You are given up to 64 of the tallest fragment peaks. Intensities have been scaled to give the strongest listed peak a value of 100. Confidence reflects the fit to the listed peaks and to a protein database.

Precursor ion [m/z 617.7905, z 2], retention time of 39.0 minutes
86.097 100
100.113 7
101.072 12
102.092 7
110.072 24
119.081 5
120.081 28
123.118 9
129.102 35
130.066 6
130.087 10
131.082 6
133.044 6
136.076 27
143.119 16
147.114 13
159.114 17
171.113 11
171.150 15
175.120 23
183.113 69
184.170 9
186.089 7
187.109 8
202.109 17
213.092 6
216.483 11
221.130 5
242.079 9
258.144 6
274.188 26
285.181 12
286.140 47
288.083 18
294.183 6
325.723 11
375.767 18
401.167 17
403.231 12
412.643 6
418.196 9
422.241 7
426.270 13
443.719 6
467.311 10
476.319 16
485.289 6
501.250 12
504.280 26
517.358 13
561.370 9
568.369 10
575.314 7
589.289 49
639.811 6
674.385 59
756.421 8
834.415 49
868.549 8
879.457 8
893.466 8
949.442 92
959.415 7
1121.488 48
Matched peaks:
- 86.097: imm. L/I
- 133.044: imm. C(cam)
- 143.119: int. GL-CO
- 171.113: int. GL
- 175.120: y1+
- 258.144: a2+
- 274.188: y2+
- 286.140: b2+
- 288.083: int. D[Carbamidomethyl]D
- 401.167: b3+
- 403.231: y3+
- 504.280: y4+
- 674.385: y6+
- 834.415: y7+
- 949.442: y8+
- 1121.488: y9+
ID: LD[Carbamidomethyl]DC[Carbamidomethyl]GLTEVR
P(correct): 85%
Molecular formula: C49H83N15O20S; Precursor error: +0.4 ppm; Intensity explained: 47%; Order not shown by the fragments: G5-L6

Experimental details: This sample is of Mus musculus origin. Digested with trypsin. Instrument and fragmentation method: Q Exactive HF, HCD.